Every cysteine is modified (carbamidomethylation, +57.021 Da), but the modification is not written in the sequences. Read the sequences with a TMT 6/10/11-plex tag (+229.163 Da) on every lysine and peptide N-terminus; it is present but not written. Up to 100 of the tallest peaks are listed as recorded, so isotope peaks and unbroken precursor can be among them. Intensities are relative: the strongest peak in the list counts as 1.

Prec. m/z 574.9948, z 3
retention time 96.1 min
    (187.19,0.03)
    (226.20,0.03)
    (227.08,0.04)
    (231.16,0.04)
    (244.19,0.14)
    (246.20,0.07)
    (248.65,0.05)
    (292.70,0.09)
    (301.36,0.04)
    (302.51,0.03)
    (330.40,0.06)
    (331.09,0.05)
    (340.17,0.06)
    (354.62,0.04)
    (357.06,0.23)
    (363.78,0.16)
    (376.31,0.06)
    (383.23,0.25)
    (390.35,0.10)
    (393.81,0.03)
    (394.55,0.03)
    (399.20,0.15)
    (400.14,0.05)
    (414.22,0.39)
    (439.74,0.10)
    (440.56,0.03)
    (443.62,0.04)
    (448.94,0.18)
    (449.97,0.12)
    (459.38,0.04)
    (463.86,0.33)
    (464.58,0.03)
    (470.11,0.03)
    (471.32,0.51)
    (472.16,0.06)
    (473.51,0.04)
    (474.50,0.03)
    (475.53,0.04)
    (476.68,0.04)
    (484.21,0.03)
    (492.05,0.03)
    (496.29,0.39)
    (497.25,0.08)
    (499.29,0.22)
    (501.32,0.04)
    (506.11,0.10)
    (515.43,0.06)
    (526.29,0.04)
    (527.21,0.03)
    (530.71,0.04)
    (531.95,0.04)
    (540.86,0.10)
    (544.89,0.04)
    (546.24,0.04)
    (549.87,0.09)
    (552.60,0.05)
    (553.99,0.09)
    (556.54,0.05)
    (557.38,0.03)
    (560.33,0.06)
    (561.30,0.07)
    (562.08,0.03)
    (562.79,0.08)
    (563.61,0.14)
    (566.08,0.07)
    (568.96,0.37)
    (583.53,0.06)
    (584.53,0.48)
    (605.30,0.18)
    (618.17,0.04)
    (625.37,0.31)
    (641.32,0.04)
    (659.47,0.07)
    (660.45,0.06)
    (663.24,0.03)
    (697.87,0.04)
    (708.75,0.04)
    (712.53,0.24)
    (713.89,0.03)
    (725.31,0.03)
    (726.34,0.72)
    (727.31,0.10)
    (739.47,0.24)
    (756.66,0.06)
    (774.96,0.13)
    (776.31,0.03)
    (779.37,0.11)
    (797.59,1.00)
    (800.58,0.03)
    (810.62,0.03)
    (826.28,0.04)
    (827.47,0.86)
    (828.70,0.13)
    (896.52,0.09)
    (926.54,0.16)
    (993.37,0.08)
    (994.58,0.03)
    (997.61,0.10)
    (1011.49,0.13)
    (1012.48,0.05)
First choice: GLALQDVATEIHAR (99%)
Modified residues: only the fixed ones; Chemical formula: C72[13C]4H128N21[15N]O23; Explained intensity: 71%; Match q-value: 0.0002; Stretches of unproven order: G1-A3
Peak labels:
m/z 797.59: y7
m/z 827.47: b6
m/z 726.34: y6
m/z 471.32: b3
m/z 584.53: b4
m/z 414.22: b6^2
m/z 496.29: y4
m/z 568.96: prec-H2O^3
m/z 463.86: b7^2
m/z 625.37: y5
m/z 383.23: y3
m/z 739.47: b12^2
m/z 712.53: b5
m/z 499.29: b8^2
m/z 448.94: y8^2
m/z 605.30: b10-H2O^2
m/z 926.54: b7
m/z 363.78: y6^2
m/z 399.20: y7^2
m/z 774.96: b13^2
m/z 1011.49: y9
m/z 390.35: y7-H2O^2
m/z 997.61: b8
m/z 506.11: y9^2
m/z 540.86: b9-H2O^2
m/z 439.74: y8-H2O^2
m/z 727.31: y6 iso1
m/z 549.87: b9^2
m/z 896.52: y8
m/z 292.70: b4^2
m/z 497.25: y4 iso1
m/z 246.20: y2
m/z 472.16: b3 iso1
m/z 1012.48: y9 iso1

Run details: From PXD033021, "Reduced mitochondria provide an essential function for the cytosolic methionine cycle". Biological source: Paratrimastix pyriformis. The enzyme used for digestion was trypsin. Instrument: Orbitrap Fusion; fragmentation: CID. Fragments were measured at unit resolution, so match them within 0.5 m/z.